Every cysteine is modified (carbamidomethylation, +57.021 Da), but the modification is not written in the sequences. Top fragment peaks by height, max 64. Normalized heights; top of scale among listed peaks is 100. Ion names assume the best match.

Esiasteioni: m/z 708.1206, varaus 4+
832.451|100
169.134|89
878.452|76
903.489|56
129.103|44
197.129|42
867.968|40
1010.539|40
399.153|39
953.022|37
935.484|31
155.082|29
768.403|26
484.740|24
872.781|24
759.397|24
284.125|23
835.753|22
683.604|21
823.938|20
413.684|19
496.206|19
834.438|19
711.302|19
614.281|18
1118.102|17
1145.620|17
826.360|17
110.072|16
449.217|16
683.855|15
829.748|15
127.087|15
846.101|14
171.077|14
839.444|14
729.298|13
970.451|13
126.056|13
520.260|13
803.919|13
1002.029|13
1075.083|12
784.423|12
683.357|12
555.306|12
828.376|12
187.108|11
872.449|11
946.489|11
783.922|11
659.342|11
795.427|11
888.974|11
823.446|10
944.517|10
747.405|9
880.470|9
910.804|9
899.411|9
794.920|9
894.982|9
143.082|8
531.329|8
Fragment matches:
mz,ion
531.33,y4
747.41,y6 +SE
834.44,y7 +S
935.48,y8 +T
1145.62,y10 +PL
783.92,y13^2 +HRQ
832.45,y14^2 +P
555.31,y14^3
867.97,y15^2 +A
903.49,y16^2 +A
953.02,y17^2 +V
1010.54,y18^2 +D
1118.10,y20^2 +SK
846.10,y23^3 +GED
878.45,y24^3 +P
910.80,y25^3 +P
683.36,y25^4
197.13,b2 +VP
129.10,y1-18
823.45,y14-18^2
823.94,y14-17^2
894.98,y16-17^2
944.52,y17-17^2
1002.03,y18-17^2
169.13,a2
127.09,internal-PG-28
143.08,internal-AA
155.08,internal-PG
284.13,internal-PGE
399.15,internal-PGED
496.21,internal-PPGED
614.28,internal-PGEDSK
110.07,immonium H
683.60,y25^4 isotope
683.86,y25^4 2nd isotope
784.42,y13^2 isotope
Proposed peptide: VPPGEDSKDVAAPHRQPLTSSERIDK - 99%
Molecular formula: C120H197N37O42 | Calculated monoisotopic mass: 2828.4417 Da | Precursor mass error: +4.1 ppm | Explained intensity: 70% | Bonds covered: 15 of 25 | Organism: Homo sapiens

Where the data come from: The biological material was derived from Homo sapiens. Precursors were fragmented using HCD.